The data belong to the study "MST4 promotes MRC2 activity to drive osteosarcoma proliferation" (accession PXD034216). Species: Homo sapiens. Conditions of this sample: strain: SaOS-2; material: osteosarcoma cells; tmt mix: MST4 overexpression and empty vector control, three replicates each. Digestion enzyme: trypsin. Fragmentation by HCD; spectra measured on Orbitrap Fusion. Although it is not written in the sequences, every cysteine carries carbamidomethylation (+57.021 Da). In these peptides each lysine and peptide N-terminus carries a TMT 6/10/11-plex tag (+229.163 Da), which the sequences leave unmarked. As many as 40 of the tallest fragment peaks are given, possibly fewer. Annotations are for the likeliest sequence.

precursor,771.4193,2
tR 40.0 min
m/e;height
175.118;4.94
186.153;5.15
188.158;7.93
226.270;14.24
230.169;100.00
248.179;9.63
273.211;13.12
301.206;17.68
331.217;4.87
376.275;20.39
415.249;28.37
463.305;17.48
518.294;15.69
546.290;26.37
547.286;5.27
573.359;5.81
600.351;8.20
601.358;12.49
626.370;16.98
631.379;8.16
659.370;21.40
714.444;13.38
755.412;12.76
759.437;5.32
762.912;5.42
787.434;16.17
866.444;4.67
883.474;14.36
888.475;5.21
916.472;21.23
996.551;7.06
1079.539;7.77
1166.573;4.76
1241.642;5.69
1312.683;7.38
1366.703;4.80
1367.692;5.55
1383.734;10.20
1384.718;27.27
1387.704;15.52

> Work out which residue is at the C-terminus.
K, that is, lysine.

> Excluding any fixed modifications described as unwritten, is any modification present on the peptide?
The answer is no.

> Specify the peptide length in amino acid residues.
Peptide length = 9 residues.

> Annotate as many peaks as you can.
230.169 intact tag, 273.211 a1, 301.206 b1, 376.275 y1, 415.249 b2, 463.305 y2, 518.294 a3, 546.290 b3, 626.370 y3, 631.379 a4, 659.370 b4, 755.412 y4, 759.437 a5, 762.912 precursor-NH3++, 787.434 b5, 866.444 y5-NH3, 883.474 y5, 888.475 a6, 916.472 b6, 996.551 y6, 1079.539 b7, 1166.573 b8, 1241.642 y8

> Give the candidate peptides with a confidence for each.
1. ANMLQEYSK (prob. 0.99)

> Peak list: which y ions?
y1, y2, y3, y4, y5, y6 and y8.

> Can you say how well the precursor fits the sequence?
The calculated m/z equals 771.4235; accordingly, the error equals -5.5 ppm.

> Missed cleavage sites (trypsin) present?
It has none.